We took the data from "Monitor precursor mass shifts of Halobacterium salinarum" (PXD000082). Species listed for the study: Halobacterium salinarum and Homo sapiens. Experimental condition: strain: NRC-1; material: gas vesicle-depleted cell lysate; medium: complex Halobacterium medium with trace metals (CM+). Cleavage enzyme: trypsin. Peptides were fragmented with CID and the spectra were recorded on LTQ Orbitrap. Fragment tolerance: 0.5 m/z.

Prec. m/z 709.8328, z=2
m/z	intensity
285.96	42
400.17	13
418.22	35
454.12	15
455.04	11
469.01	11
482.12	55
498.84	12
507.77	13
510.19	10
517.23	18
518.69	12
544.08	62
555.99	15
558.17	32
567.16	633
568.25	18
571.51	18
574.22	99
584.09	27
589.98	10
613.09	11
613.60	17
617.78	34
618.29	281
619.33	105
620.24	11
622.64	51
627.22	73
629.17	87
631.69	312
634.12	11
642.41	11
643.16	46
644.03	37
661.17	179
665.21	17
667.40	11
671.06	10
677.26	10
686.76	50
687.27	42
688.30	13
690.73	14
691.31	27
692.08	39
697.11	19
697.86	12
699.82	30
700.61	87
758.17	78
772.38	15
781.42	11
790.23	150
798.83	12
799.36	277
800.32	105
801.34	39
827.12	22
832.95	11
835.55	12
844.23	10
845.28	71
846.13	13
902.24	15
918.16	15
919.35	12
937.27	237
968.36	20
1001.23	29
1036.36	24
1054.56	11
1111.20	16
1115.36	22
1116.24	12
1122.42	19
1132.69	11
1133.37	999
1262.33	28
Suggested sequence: GVEPVFESGVDHF
Confidence: high, 99%
PTMs: none
Formula: C65H91N15O21
Calculated mass: 1417.6514 Da
Intensity explained: 72%
Bonds covered: 9 of 12
Protein's organism: Halobacterium salinarum
Precursor neutral mass: 1417.651 Da
Marked peaks:
1133.37 y10
567.16 y10++
631.69 y11++
618.29 b12-H2O++
937.27 y8
661.17 y6
790.23 y7
574.22 y5
629.17 b6
700.61 precursor-H2O++
758.17 b7
627.22 b12++
845.28 b8
482.12 b5
622.64 y11-H2O++
643.16 y6-H2O
285.96 b3
418.22 y3
558.17 y10-H2O++
1001.23 b10
1262.33 y11
1036.36 y9
1115.36 y10-H2O
827.12 b8-H2O
846.13 b8 isotope
1116.24 y10-H2O isotope